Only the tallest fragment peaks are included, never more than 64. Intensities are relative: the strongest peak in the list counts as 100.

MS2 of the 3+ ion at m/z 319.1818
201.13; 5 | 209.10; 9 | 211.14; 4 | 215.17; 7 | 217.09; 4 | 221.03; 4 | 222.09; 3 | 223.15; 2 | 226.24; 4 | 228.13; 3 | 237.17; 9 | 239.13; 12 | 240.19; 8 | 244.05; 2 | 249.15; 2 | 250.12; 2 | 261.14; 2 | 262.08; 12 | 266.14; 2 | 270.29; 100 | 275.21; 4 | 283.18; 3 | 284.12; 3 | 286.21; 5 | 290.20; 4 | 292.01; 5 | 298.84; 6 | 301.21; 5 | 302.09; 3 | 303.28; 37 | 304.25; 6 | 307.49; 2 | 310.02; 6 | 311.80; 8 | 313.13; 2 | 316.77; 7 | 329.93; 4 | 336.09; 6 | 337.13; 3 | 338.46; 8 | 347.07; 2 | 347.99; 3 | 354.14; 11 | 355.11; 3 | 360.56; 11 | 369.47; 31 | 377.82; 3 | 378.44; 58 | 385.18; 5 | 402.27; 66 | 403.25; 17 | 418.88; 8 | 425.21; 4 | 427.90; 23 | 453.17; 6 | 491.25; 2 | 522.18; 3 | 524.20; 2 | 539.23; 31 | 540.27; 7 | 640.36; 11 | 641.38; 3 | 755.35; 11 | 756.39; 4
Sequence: TVDTHVKR
Conf.: high
Modified residues: none
Explained intensity: 60%
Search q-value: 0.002
From protein: Transcriptional regulatory protein ResD (resD, P35163)
Location: 202-209
Protein's organism: Bacillus subtilis
Residues the ladder does not order: K7-R8
Marked peaks: 270.29 y4++, 402.27 y3, 378.44 y6++, 303.28 y2, 539.23 y4, 427.90 y7++, 403.25 y3 M+1, 640.36 y5, 755.35 y6, 209.10 b4++, 311.80 y5-H2O++, 540.27 y4 M+1, 201.13 b2, 756.39 y6 M+1, 641.38 y5 M+1

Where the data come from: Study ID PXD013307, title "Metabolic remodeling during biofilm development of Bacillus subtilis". organism=Bacillus subtilis subsp. subtilis NCIB 3610 = ATCC 6051 = DSM 10. Enzyme: trypsin. The method of fragmentation was HCD. The fragment scans are low resolution (about ±0.5 m/z).